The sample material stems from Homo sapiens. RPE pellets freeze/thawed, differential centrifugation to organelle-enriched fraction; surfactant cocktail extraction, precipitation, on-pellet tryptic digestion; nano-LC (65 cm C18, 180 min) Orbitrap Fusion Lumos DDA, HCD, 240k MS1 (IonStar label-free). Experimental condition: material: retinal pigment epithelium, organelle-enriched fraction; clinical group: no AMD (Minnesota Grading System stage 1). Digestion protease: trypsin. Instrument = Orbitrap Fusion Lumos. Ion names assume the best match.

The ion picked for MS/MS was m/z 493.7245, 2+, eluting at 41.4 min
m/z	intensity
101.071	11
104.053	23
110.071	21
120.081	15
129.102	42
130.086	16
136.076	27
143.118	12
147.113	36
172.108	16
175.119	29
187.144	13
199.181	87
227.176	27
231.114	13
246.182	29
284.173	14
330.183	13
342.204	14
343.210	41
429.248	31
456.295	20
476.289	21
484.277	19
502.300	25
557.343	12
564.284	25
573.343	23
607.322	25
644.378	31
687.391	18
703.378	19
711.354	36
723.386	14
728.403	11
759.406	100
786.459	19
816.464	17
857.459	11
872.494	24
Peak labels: 101.07 = immonium Q, 104.05 = immonium M, 120.08 = immonium F, 129.10 = y1-H2O, 130.09 = y1-NH3, 147.11 = y1, 564.28 = y5, 711.35 = y6
Possible peptides: {"GSMFSQAMK": "fairly high"}
Modifications: none
Formula: C41H67N11O13S2
Mass error: -1.7 ppm
Matched intensity: 20%
Bond coverage: 3 of 8
Protein's organism: Homo sapiens
Measured neutral mass: 985.434 Da